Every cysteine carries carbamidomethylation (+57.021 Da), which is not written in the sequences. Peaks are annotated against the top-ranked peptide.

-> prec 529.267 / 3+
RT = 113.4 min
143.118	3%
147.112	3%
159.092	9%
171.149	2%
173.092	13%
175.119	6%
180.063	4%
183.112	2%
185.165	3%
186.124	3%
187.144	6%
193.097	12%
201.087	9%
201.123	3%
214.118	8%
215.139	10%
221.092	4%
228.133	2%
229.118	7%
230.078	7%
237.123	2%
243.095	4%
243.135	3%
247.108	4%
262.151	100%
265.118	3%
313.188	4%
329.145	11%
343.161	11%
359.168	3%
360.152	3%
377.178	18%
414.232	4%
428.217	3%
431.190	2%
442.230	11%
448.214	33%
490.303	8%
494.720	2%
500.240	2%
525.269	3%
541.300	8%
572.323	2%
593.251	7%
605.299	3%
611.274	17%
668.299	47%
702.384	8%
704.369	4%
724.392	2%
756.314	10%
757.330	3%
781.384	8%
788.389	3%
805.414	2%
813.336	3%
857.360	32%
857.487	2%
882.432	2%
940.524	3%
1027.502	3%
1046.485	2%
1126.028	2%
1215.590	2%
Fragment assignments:
175.119,y1
262.151,y2
377.178,y3
448.214,y4
611.274,y5
668.299,y6
781.384,y7
882.432,y8
229.118,b2
343.161,b3
442.230,b4
541.300,b5
805.414,b7
359.168,y3-H2O
360.152,y3-NH3
431.190,y4-NH3
788.389,b7-NH3
201.123,a2
414.232,a4
186.124,internal NV-CO
187.144,internal TL-CO
193.097,internal GY-CO
214.118,internal NV
215.139,internal TL
221.092,internal GY
230.078,internal DN
237.123,internal YT-CO
247.108,internal YT-H2O
265.118,internal YT
313.188,internal NVV
329.145,internal DNV
428.217,internal DNVV
Leading candidate: LDNVVYTLGYAN(deam)SR (99%)
Modifications: deamidation on N12; Cleavages seen: 12 of 13; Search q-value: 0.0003; Taxon: Bdellovibrio bacteriovorus

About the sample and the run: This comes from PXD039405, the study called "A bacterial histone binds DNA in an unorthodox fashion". Recorded for this sample: organism: Bdellovibrio bacteriovorus; material: cells; extract: whole cell extract; method: Q Exactive, HCD, 120 min gradient. Protease: trypsin. How were the ions fragmented? By HCD.